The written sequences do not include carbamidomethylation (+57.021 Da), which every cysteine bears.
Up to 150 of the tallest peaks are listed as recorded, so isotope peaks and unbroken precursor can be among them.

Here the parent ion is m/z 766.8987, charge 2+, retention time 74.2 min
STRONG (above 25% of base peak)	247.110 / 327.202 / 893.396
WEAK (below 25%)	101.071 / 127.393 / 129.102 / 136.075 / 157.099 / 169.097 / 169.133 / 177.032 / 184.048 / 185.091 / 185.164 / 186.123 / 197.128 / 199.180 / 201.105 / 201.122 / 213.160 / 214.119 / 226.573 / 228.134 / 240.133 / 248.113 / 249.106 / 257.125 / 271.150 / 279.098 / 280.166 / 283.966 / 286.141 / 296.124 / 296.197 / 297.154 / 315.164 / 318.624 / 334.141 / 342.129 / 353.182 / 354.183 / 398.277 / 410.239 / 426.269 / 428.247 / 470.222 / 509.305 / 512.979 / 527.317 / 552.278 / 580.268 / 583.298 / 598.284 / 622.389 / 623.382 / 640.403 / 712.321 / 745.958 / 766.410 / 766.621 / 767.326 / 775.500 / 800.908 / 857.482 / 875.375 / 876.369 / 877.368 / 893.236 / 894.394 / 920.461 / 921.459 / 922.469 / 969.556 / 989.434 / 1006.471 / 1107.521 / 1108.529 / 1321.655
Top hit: VINVTLPDEKQNY
Reliability: confident, 99%
Other possibilities: none close
Monoisotopic mass: 1531.7882 Da; Bond coverage: 7 of 12; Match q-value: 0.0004; Taxon: Homo sapiens; Observed mass: 1531.783 Da; Order taken from the database: V1-I2, P7-E9, K10-Q11, N12-Y13
Annotated peaks: 296.124 y2, 552.278 y4, 893.396 y7, 1006.471 y8, 1107.521 y9, 213.160 b2, 327.202 b3, 426.269 b4, 527.317 b5, 640.403 b6, 279.098 y2-NH3, 875.375 y7-H2O, 876.369 y7-NH3, 509.305 b5-H2O, 622.389 b6-H2O, 623.382 b6-NH3, 185.164 a2, 398.277 a4, 297.154 internal NVT-H2O, 315.164 internal NVT, 342.129 internal PDE, 428.247 internal INVT, 470.222 internal PDEK, 598.284 internal PDEKQ, 712.321 internal PDEKQN, 101.071 immonium Q, 136.075 immonium Y, 877.368 y7-NH3 13C, 894.394 y7 13C, 1108.529 y9 13C

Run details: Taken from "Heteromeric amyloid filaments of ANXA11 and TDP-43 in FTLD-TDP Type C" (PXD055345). The sample was prepared from Homo sapiens. Experimental condition: material: prefrontal cortex, sarkosyl-insoluble filament extract; clinical group: FTLD-TDP type C; extract: sarkosyl-insoluble, chymotrypsin digest; fraction: 5. For digestion, chymotrypsin was used. Acquired on Q Exactive Plus with HCD.